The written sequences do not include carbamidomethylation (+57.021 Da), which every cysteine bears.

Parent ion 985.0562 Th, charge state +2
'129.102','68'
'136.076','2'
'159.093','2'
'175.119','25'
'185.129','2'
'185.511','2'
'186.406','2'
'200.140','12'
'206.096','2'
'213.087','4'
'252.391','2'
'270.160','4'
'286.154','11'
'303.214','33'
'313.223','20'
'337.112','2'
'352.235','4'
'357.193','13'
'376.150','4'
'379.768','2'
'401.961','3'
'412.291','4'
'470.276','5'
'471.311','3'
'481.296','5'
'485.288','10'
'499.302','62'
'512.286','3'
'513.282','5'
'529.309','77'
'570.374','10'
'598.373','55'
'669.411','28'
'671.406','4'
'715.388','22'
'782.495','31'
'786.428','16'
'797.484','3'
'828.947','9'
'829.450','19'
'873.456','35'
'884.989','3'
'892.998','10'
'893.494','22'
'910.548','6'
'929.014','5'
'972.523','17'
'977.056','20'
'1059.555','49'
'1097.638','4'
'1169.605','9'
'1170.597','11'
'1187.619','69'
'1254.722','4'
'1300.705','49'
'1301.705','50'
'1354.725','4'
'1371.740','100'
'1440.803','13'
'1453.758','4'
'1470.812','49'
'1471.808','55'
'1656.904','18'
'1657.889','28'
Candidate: LAKWVAIQSVSAWPEKR [confident, 99%]
PTMs: none; Theoretical neutral mass: 1968.0945 Da; Error: +1.7 ppm; Protein's organism: Homo sapiens
Fragment annotation: {"1371.74": "y12+", "529.31": "y4+", "1187.62": "y10+", "499.30": "b4+", "1471.81": "y13+ M+1", "598.37": "b5+", "1301.71": "y11+ M+1", "1470.81": "y13+", "1059.56": "y9+", "1300.71": "y11+", "873.46": "y7+", "303.21": "y2+", "782.50": "b7+", "669.41": "b6+", "175.12": "y1+", "715.39": "y5+", "893.49": "y15++ M+1", "313.22": "b3+", "829.45": "y14++ M+1", "1656.90": "y14+", "972.52": "y8+", "786.43": "y6+", "357.19": "internal WVA", "1440.80": "b13+", "200.14": "internal AK", "1170.60": "y10-NH3+", "286.15": "internal WV", "893.00": "y15++", "570.37": "a5+", "485.29": "internal AKWV", "828.95": "y14++", "1169.61": "y10-H2O+", "910.55": "b8+", "470.28": "internal WVAI", "481.30": "b4-H2O+", "1354.73": "y12-NH3+", "1254.72": "b12+", "512.29": "y4-NH3+", "471.31": "a4+", "185.13": "b2+", "159.09": "imm. W"}

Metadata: The sample was obtained from Homo sapiens. Proteins were subjected to digestion with trypsin. Spectra were acquired by HCD fragmentation.